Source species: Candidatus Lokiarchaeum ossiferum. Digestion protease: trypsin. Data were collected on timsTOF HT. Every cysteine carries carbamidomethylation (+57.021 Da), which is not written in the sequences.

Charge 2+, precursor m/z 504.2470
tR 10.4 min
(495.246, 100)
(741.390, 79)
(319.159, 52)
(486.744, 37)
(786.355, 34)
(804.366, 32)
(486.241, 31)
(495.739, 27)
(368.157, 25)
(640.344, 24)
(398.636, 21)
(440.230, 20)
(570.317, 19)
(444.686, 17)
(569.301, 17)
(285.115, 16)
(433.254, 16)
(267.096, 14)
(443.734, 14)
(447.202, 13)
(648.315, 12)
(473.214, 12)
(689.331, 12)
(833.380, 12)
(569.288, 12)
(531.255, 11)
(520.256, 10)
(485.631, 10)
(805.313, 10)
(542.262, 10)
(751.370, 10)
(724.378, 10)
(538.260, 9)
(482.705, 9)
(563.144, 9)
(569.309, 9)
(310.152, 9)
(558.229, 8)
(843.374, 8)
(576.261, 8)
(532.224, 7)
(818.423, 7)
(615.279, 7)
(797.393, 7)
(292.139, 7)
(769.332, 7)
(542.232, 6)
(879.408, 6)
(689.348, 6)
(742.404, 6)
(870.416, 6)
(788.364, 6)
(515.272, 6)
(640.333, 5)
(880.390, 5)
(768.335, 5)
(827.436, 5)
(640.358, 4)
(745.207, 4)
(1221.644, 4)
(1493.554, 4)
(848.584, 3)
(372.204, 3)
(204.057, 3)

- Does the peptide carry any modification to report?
  Nope.

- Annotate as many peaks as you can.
  319.16	y3
569.30	y5
640.34	y6
741.39	y7
368.16	b3
576.26	b5
689.33	b6
804.37	b7
786.36	b7-H2O
843.37	b8-H2O
495.25	p-H2O^2+
495.74	p-NH3^2+
292.14	internal HTA-H2O
310.15	internal HTA

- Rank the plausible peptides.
  EHTAHLDGK
Conf.: 99%

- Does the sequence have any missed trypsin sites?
  None were missed.

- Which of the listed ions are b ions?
  b3, b5, b6 and b7.

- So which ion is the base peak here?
  m/z 495.246 is identified as p-H2O^2+, representing the whole peptide after loss of water.

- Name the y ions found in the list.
  y3, y5, y6 and y7.